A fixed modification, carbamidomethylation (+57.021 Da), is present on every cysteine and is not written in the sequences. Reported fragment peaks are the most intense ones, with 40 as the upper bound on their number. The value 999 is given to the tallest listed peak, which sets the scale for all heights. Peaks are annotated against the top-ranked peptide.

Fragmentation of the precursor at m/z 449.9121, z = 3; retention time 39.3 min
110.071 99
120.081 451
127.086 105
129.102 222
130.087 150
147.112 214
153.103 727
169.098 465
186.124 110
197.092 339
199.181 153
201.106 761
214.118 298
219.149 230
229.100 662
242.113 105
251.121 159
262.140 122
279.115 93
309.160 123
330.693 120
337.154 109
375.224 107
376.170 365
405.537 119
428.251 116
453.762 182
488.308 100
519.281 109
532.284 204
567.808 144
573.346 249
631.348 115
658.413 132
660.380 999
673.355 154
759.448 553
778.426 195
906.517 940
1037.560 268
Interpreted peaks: {"y1": 147.112, "y5": 573.346, "y6": 660.380, "y6 2+": 330.693, "y7": 759.448, "y8": 906.517, "y8 2+": 453.762, "y9": 1037.560, "y9 2+": 519.281, "y10 2+": 567.808, "b2": 214.118, "y1-H2O": 129.102, "y1-NH3": 130.087, "b2-NH3": 197.092, "a2": 186.124, "internal PM-CO": 201.106, "internal PM": 229.100, "internal MF-CO": 251.121, "internal MF": 279.115, "internal PMF": 376.170, "imm F": 120.081}
Assignment: VNPMFVSGNVRK (0.99)
Molecular formula: C59H98N18O16S | Monoisotopic mass: 1346.7129 Da | Precursor mass error: +1.2 ppm | Bond coverage: 7 of 11 | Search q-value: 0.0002 | Species: Clostridioides difficile | Stretches of unproven order: V1-N2, G8-R11

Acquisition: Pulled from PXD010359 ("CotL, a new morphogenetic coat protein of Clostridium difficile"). The sample originates from Clostridioides difficile 630. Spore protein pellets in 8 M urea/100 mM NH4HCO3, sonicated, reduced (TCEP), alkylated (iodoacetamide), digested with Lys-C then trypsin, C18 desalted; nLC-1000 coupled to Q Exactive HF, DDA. Protease for the digest: trypsin. For these measurements the instrument was Q Exactive HF and fragmentation was done by HCD.